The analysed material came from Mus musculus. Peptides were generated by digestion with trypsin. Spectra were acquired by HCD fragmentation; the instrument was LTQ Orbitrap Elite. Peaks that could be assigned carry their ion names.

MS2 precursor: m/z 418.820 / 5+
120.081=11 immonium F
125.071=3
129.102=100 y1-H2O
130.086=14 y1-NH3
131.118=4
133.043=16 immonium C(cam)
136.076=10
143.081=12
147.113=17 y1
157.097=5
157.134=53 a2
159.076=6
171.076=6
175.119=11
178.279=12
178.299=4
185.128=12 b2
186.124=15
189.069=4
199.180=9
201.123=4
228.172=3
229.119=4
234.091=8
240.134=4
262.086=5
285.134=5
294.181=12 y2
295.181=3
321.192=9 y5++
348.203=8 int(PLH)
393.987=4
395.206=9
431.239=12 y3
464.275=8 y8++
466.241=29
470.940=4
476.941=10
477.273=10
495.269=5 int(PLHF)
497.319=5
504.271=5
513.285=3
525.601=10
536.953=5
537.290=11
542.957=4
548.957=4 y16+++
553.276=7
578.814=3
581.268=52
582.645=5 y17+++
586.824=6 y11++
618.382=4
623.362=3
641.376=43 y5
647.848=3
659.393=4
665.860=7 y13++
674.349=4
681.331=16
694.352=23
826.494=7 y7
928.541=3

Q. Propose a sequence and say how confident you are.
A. ALC(cam)TGEKGTGSTTGKPLHFK
ID confidence: 99%

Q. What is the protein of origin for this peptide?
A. Peptidyl-prolyl cis-trans isomerase D (Ppid, Q9CR16), residues 50 to 69.

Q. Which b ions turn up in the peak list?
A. b2.

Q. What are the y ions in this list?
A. y1, y2, y3, y5, y7, y8, y11, y13, y16 and y17.

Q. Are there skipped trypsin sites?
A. 1; cleavage was missed after K7.